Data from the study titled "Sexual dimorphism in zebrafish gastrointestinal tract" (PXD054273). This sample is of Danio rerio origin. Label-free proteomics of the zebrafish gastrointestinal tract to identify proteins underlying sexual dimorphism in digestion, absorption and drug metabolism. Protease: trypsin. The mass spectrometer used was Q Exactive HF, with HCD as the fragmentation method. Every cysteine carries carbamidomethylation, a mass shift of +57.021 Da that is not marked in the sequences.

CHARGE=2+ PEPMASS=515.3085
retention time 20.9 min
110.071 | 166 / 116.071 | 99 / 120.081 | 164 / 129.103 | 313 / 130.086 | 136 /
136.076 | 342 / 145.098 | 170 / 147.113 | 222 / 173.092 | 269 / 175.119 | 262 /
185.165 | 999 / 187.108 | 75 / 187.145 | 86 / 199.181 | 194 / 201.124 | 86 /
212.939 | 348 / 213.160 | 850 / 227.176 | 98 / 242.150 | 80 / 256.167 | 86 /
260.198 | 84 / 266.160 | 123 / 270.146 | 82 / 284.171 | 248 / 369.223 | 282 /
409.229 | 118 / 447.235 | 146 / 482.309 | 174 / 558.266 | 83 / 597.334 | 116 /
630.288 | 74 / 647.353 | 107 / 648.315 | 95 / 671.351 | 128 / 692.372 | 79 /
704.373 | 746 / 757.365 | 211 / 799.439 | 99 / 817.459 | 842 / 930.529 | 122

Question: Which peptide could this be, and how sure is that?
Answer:
1. VLIGTVYHK - 0.99

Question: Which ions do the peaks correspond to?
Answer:
| m/z | ion |
|---|---|
| 147.11 | y1 |
| 284.17 | y2 |
| 447.24 | y3 |
| 647.35 | y5 |
| 704.37 | y6 |
| 817.46 | y7 |
| 409.23 | y7++ |
| 213.16 | b2 |
| 129.10 | y1-H2O |
| 130.09 | y1-NH3 |
| 266.16 | y2-H2O |
| 799.44 | y7-H2O |
| 185.17 | a2 |
| 199.18 | internal-LI-CO |
| 201.12 | internal-TV |
| 227.18 | internal-LI |
| 110.07 | imm. H |
| 136.08 | imm. Y |
Likely interfering peptide: TAVCDIPPR (2+), giving b2 173.09, y1 175.12, y3 369.22, y4 482.31, y5 597.33, y6 757.37